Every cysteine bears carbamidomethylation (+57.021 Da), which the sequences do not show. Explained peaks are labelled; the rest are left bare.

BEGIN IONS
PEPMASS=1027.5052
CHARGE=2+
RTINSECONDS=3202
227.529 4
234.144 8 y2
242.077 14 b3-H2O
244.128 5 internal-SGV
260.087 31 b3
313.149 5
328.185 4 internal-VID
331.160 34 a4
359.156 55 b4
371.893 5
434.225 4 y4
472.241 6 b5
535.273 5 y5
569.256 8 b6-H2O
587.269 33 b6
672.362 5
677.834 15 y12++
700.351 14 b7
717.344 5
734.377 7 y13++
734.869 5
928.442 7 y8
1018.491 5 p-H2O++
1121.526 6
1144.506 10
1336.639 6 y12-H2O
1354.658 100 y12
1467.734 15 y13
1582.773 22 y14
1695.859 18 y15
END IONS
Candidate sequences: {"DSGVIDLPLSEHQQTAESK": "very high"}
Chemical formula: C86H140N24O34 | Precursor error: -0.3 ppm | Intensity explained: 90% | Bonds covered: 9 of 18 | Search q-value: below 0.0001 | Measured neutral mass: 2052.996 Da | Residues whose order the peaks leave open: D1-G3, P8-E11, H12-Q14, A16-E17, S18-K19

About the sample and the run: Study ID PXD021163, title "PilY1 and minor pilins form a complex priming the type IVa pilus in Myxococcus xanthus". Taxon: Myxococcus xanthus DK 1622. Proteins were cut into peptides with trypsin. Instrument of acquisition: Q Exactive.